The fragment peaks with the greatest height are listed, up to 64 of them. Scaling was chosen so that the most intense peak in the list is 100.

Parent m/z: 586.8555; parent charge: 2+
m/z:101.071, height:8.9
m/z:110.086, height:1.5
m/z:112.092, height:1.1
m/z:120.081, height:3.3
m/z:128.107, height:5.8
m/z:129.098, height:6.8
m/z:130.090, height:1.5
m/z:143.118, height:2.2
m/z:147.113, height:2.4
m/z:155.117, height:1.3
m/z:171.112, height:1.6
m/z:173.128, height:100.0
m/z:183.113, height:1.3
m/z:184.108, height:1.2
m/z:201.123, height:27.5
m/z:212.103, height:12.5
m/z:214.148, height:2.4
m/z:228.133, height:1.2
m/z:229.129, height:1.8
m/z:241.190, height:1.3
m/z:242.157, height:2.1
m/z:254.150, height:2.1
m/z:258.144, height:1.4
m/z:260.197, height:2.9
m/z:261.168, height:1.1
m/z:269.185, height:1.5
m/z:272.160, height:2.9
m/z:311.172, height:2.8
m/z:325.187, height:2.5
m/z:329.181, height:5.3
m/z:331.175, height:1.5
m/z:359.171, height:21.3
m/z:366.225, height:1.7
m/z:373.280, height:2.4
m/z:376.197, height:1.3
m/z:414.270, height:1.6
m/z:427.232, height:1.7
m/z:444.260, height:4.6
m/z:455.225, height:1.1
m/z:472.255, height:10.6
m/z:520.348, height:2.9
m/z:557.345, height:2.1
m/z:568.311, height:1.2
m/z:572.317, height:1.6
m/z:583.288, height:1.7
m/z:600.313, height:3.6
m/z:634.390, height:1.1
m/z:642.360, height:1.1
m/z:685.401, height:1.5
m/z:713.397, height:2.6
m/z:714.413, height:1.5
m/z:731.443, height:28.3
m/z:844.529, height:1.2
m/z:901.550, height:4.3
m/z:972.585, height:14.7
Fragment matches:
y1	147.11
y2	260.20
y3	373.28
y4	520.35
y5	634.39
y6	731.44
y6^2+	366.23
y7	844.53
y8	901.55
y9	972.59
b2	201.12
b3	272.16
b4	329.18
y6-NH3	714.41
b2-H2O	183.11
b3-H2O	254.15
b4-H2O	311.17
a2	173.13
VA-CO internal	143.12
VA internal	171.11
PN-CO internal	184.11
PN internal	212.10
VAG internal	228.13
IPN internal	325.19
PNF internal	359.17
IPNF internal	472.26
imm(F)	120.08
Interpretation: TVAGIPNFILK (confidence 0.99)
PTMs: none; Formula: C56H93N13O14; Monoisotopic mass: 1171.6965 Da; Mass error: -0.0 ppm; Matched intensity: 80%; Source protein: Focadhesin (FOCAD, Q5VW36); Position in protein: 809-819; Protein's organism: Homo sapiens; Measured neutral mass: 1171.696 Da; Residues whose order the peaks leave open: T1-V2

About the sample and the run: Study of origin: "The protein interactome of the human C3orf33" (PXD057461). Biological source: Homo sapiens. Experimental condition: strain: U2OS; material: cells; genotype: stable expression of 3xFlag-tagged C3orf33; treatment: anti-Flag affinity purification; medium: DMEM high glucose with 10% FBS; extract: anti-Flag bead eluate (3xFlag peptide competition). The protease here was trypsin. MS/MS acquired on Q Exactive.